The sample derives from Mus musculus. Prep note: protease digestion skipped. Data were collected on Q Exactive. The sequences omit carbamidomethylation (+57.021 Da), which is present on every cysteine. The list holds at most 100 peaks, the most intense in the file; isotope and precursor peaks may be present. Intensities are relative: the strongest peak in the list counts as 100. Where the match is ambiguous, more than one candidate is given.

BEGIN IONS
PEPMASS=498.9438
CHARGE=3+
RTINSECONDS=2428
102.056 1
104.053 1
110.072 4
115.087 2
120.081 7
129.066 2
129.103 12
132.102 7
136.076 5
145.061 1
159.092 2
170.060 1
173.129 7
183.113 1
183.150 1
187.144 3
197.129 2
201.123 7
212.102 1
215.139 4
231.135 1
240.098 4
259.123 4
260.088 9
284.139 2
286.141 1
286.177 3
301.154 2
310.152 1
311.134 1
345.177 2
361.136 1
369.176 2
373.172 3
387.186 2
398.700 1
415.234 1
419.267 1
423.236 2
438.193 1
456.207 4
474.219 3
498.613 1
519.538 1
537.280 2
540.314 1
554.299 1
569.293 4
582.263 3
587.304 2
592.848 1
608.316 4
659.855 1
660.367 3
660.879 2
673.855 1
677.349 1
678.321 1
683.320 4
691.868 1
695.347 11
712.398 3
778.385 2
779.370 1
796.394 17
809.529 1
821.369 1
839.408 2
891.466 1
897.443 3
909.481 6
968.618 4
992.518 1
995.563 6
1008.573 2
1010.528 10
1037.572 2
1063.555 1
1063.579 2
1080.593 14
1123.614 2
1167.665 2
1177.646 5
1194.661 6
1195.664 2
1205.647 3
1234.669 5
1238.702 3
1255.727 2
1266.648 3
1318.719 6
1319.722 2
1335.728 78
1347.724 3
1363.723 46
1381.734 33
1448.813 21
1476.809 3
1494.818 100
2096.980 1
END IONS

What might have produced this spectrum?
[Gln->pyro-Glu]-QQASERRLKPWL
Estimated probability: 99%

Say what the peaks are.
p = 1494.818, a11 = 1335.728, b11 = 1363.723, b9 = 1080.593, y1 = 132.102, b10 = 1177.646, y7 = 968.618, b2 = 240.098, y10-NH3 = 1238.702, y10 = 1255.727, y9-NH3 = 1167.665, imm. W = 159.092, b7 = 839.408, b11-NH3^2 = 673.855, a2 = 212.102, y3 = 415.234, imm. E = 102.056, b3 = 311.134, y9^2 = 592.848